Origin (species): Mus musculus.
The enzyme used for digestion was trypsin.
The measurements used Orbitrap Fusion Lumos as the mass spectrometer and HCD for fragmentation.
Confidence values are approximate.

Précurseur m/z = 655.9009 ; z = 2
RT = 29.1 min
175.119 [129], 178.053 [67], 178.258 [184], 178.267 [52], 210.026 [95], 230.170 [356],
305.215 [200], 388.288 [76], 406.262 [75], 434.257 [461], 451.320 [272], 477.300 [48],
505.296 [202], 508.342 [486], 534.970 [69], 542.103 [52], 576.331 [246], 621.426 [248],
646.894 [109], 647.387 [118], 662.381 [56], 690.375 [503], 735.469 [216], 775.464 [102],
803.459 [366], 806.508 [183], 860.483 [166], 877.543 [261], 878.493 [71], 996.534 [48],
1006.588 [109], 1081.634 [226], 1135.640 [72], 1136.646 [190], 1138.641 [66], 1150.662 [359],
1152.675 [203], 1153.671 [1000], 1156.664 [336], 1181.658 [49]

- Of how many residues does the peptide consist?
  7 residues in total.

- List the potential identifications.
  (tmtpro)-EAANLGK(tmtpro) - confident

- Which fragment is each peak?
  {"b4": 690.375, "y2": 508.342, "b1": 434.257, "b5": 803.459, "y1": 451.320, "y6": 877.543, "y3": 621.426, "b3": 576.331, "y4": 735.469, "b2": 505.296, "cleaved tag": 305.215, "y5": 806.508, "b6": 860.483, "precursor-NH3++": 647.387, "precursor-H2O++": 646.894, "a5": 775.464, "a1": 406.262, "a4": 662.381, "a2": 477.300}

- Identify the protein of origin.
  Thioredoxin reductase 3 (Txnrd3, Q99MD6), residues 183 to 189.

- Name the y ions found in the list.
  y1, y2, y3, y4, y5 and y6.

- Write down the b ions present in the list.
  b1, b2, b3, b4, b5 and b6.